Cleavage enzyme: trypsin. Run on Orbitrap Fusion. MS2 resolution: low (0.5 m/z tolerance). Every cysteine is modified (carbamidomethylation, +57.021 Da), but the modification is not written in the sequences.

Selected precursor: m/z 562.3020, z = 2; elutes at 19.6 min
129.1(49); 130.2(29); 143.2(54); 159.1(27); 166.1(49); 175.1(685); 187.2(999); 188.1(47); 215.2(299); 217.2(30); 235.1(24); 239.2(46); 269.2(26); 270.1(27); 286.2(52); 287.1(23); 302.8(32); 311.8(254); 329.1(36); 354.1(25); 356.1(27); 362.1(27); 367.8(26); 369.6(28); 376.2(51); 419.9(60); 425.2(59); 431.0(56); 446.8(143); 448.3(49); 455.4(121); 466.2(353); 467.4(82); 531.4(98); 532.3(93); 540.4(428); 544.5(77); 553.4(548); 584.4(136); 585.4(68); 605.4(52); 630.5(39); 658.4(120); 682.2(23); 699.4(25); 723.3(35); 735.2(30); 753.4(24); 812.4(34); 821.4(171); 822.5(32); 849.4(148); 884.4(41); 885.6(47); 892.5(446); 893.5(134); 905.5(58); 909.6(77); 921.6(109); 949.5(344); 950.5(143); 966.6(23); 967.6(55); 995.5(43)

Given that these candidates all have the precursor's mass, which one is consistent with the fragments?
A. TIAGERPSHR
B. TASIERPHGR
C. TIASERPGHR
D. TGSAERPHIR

Option: C; peptide: TIASERPGHR. Looking at matched b and y ions, we get 9 for A, 9 for B, 13 for C and 5 for D.

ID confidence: confident
Labelled peaks:
- y1+, 175.1
- a2+, 187.2
- b2+, 215.2
- b3+, 286.2
- y5++, 311.8
- y6++, 376.2
- y4-H2O+, 448.3
- y8++, 455.4
- y4+, 466.2
- y4+ 13C, 467.4
- p-H2O++, 553.4
- y5-NH3+, 605.4
- b6+, 658.4
- b8+, 812.4
- y7-NH3+, 821.4
- y7-NH3+ 13C, 822.5
- y8-NH3+, 892.5
- y8-NH3+ 13C, 893.5
- y8+, 909.6
- a9+, 921.6
- b9+, 949.5
- b9+ 13C, 950.5